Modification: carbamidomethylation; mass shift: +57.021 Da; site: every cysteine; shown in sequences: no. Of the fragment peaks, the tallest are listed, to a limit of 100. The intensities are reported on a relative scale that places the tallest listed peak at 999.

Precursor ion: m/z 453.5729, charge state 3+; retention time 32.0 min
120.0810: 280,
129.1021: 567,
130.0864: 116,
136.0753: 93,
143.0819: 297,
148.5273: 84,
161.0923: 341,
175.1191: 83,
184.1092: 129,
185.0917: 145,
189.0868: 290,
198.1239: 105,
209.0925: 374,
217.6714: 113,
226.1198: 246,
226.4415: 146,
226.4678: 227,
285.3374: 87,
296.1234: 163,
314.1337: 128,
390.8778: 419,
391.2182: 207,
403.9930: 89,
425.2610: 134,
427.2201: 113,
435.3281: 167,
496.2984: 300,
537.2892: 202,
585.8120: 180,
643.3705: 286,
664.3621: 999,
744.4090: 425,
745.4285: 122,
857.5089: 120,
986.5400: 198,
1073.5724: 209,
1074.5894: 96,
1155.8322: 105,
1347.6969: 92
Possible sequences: {"STPSELTFAHLR": "confident"}
Modified residues: none
Elemental formula: C60H95N17O19
Monoisotopic mass: 1357.6990 Da
Mass error: -1.6 ppm
Bond coverage: 8 of 11
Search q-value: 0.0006
Fragment matches: 120.0810 is imm F, 161.0923 is a2, 175.1191 is y1, 189.0868 is b2, 296.1234 is internal PSE-H2O, 314.1337 is internal PSE, 390.8778 is y10(3+), 425.2610 is y3, 427.2201 is internal PSEL, 496.2984 is y4, 537.2892 is y9(2+), 585.8120 is y10(2+), 643.3705 is y5, 744.4090 is y6, 986.5400 is y8, 1073.5724 is y9

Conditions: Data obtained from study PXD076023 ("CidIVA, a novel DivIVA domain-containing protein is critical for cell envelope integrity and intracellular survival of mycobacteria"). FLAG immunoprecipitation from cell lysates; reduction with TCEP, alkylation with iodoacetamide, trypsin digestion 16 h at 37 °C, C18 cleanup; LC-MS/MS on Orbitrap, Proteome Discoverer results. Sample conditions: organism: Mycobacterium smegmatis; material: cell lysate immunoprecipitate; treatment: anti-FLAG pull-down; time: 12 h growth. Protease used: trypsin. Mass spectrometer orbitrap, fragmentation HCD.